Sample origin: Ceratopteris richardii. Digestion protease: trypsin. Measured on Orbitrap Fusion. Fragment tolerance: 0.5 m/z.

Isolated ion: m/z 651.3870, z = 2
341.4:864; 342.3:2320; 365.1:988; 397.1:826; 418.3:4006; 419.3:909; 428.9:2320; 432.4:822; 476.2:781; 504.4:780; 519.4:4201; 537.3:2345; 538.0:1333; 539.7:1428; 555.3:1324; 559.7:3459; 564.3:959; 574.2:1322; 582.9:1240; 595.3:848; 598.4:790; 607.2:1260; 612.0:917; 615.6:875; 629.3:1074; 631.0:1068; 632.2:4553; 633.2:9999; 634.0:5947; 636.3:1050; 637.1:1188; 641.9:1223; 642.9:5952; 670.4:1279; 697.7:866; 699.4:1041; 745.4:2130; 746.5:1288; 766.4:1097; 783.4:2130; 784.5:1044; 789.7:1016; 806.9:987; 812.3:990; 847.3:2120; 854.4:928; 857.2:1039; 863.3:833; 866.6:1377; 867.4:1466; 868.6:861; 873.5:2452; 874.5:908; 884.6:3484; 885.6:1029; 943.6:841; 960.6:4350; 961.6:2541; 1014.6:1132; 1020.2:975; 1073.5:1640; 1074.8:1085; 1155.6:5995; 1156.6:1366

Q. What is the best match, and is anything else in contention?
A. DLLSQLITTAVK
Confidence in the match: secure

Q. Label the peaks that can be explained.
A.
b3: 342.3
y4: 418.3
y4 isotope: 419.3
y5: 519.4
y10++: 537.3
y6: 632.2
b6: 670.4
y7: 745.4
y7 isotope: 746.5
b7-NH3: 766.4
b7: 783.4
b7 isotope: 784.5
b8-NH3: 867.4
b8-NH3 isotope: 868.6
y8: 873.5
y8 isotope: 874.5
b8: 884.6
b8 isotope: 885.6
y9: 960.6
y9 isotope: 961.6
y10: 1073.5
b11: 1155.6
b11 isotope: 1156.6